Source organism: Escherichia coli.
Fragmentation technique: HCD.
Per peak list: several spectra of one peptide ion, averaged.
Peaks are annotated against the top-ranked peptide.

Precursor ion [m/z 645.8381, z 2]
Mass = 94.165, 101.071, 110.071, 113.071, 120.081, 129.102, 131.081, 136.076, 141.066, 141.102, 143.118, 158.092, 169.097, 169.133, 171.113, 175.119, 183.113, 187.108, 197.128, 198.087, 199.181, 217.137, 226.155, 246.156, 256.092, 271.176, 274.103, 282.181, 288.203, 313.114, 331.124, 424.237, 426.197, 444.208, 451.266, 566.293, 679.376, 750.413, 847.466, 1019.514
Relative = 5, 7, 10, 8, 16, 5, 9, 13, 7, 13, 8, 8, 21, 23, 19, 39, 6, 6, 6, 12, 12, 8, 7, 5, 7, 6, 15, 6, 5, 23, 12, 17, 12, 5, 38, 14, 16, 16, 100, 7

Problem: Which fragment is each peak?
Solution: 136.076 [imm Y], 141.102 [int(PA-CO)], 143.118 [a2], 158.092 [y1-NH3], 169.097 [int(PA)], 171.113 [b2], 175.119 [y1], 256.092 [int(TGD-H2O)], 271.176 [y2-NH3], 274.103 [int(TGD)], 282.181 [int(PAL)], 288.203 [y2], 331.124 [int(GTGD)], 424.237 [y7²⁺], 426.197 [b5-H2O], 444.208 [b5], 451.266 [y3], 566.293 [y4], 679.376 [y5], 750.413 [y6], 847.466 [y7], 1019.514 [y9]

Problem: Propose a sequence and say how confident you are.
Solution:
#1 LGTGDPALDYLR: 0.99

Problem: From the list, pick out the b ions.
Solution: b2 and b5.

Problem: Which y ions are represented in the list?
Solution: y1, y2, y3, y4, y5, y6, y7 and y9.